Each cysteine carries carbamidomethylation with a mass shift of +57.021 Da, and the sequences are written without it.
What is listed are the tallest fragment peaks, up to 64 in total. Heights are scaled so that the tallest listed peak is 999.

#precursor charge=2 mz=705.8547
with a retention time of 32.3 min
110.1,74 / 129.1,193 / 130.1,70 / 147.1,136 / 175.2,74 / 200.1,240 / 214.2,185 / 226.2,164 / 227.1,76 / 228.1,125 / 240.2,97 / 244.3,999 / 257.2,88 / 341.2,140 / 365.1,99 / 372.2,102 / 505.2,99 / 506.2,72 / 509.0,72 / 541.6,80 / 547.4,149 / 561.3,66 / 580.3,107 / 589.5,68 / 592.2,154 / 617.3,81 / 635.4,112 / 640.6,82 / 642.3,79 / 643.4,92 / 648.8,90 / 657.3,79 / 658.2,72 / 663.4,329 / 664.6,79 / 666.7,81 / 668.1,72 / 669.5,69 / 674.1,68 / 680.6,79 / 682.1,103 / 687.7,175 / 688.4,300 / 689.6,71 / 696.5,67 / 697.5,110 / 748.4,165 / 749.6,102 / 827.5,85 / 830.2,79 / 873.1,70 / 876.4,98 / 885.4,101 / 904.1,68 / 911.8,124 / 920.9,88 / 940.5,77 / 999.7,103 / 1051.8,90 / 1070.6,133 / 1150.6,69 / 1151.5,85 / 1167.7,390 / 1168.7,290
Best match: NLLANHPEYDPK
Match confidence: 99%
Calculated monoisotopic mass: 1409.6939 Da
Mass error: +0.7 ppm
Source protein: Uncharacterized protein (TGME49_215350, A0A125YJP3)
Protein positions: 83-94
Protein's organism: Toxoplasma gondii
Order taken from the database: N1-L2, P7-D10
Assignments: {"H immonium": 110.1, "y1-H2O": 129.1, "y1": 147.1, "a2": 200.1, "y2-H2O": 226.2, "b2": 228.1, "y2": 244.3, "b3": 341.2, "y4-NH3": 505.2, "b6": 663.4, "b6 isotope": 664.6, "y6": 748.4, "y6 isotope": 749.6, "y7": 885.4, "y8": 999.7, "y9": 1070.6, "b10-NH3": 1150.6, "b10": 1167.7, "b10 isotope": 1168.7}

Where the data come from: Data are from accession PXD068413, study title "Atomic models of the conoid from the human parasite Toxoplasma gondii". Derived from Toxoplasma gondii. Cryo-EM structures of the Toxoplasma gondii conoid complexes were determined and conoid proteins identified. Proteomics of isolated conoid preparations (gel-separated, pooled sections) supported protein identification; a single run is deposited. Protease for the digest: trypsin. For these measurements the instrument was Orbitrap Eclipse. MS2 resolution: low (0.5 m/z tolerance).